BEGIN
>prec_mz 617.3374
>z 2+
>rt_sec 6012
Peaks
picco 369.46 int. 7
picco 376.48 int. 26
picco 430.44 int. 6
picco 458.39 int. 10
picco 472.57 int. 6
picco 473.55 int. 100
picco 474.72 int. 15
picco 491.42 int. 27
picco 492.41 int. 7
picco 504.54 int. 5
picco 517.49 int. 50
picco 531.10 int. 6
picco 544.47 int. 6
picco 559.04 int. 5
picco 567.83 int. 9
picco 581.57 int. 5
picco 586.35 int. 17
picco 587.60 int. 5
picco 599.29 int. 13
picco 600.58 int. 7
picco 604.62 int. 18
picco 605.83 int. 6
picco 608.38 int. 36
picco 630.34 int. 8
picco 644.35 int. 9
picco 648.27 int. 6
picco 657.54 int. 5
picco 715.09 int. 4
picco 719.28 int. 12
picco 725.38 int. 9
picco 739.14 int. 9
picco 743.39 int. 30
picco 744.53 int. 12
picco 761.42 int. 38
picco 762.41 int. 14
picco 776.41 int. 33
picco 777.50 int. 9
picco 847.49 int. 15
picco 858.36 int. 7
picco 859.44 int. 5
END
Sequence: VTWAGDLDK(+229.16) (prob. 99%)
Mods: a TMT 6/10/11-plex tag on K9 | Calculated monoisotopic mass: 1232.6604 Da | Intensity explained: 55% | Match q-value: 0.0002 | Protein: Myelin protein zero-like protein 1 (Mpzl1, Q3TEW6) | Protein positions: 107-115 | Precursor neutral mass: 1232.660 Da | Stretches of unproven order: none
Interpreted peaks:
  376.48 y1
  458.39 b4
  491.42 y2
  492.41 y2 13C
  517.49 y7²⁺
  567.83 y8²⁺
  586.35 y3-H2O
  604.62 y3
  608.38 precursor-H2O²⁺
  630.34 b6
  719.28 y4
  725.38 b7-H2O
  743.39 b7
  744.53 b7 13C
  776.41 y5
  777.50 y5 13C
  847.49 y6
  858.36 b8
  859.44 b8 13C

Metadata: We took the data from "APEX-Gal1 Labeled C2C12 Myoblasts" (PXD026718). Sample origin: Mus musculus. Recorded for this sample: strain: C2C12; material: myoblast cells; treatment: APEX-galectin-1 proximity labeling; extract: streptavidin enrichment of biotinylated proteins. The peptides come from proteins digested with trypsin. The mass spectrometer used was Orbitrap Fusion, with CID as the fragmentation method. Fragment masses are of low resolution, good to about 0.5 m/z.